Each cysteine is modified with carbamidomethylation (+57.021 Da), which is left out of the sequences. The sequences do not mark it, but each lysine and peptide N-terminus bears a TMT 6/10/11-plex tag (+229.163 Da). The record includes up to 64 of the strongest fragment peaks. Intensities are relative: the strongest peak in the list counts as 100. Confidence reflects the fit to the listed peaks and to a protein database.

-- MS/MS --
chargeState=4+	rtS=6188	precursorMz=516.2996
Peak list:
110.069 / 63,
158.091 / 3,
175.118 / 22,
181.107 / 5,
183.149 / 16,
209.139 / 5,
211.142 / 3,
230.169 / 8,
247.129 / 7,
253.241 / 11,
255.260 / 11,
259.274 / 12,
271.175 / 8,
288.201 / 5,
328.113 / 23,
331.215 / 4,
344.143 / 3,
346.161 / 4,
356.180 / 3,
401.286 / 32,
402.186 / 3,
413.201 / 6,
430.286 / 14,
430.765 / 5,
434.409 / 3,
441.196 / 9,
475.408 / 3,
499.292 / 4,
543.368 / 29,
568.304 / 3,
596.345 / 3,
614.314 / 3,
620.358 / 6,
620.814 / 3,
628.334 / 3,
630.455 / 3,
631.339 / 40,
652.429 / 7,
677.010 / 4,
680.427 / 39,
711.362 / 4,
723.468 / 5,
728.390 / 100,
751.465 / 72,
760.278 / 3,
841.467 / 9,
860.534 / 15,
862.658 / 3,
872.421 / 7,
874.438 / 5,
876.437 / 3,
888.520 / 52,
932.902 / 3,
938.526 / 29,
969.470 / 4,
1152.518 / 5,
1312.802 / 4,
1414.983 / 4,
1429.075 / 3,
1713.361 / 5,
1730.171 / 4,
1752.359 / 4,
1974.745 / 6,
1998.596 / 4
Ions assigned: [(110.069, "imm. H"), (158.091, "y1-NH3"), (175.118, "y1"), (183.149, "int PL-CO"), (211.142, "int PL"), (230.169, "tag ion"), (271.175, "y2-NH3"), (288.201, "y2"), (328.113, "int PDD"), (331.215, "b1"), (344.143, "int DDL"), (346.161, "int HAH"), (401.286, "y3"), (430.286, "b2"), (441.196, "int LPDD"), (543.368, "b3"), (614.314, "y5-NH3"), (631.339, "y5"), (652.429, "a4"), (680.427, "b4"), (711.362, "y6-NH3"), (723.468, "a5"), (728.390, "y6"), (751.465, "b5"), (841.467, "y7"), (888.520, "b6"), (938.526, "y8")]
Leading candidate: TVLHAHHVPLPDDLLR
Confidence: 0.99
Competing matches: none in contention
Mods: only the fixed ones
Chemical formula: C91[13C]4H153N26[15N]O24
Share of listed intensity explained: 77%
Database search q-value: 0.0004
Precursor neutral mass: 2061.169 Da
Order not fixed by the main ion series: H7-V8

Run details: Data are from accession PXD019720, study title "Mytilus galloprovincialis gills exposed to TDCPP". Sample source (organism): Mytilus galloprovincialis. Experimental condition: run type: fraction series; material: gills; mixed conditions: control, solvent control (acetone) and TDCPP 10 µg/L at 7 and 28 days; extract: high pH reversed-phase peptide fraction; fraction: fraction 5. Proteolytic enzyme: trypsin. Note that the instrument was LTQ Orbitrap Elite.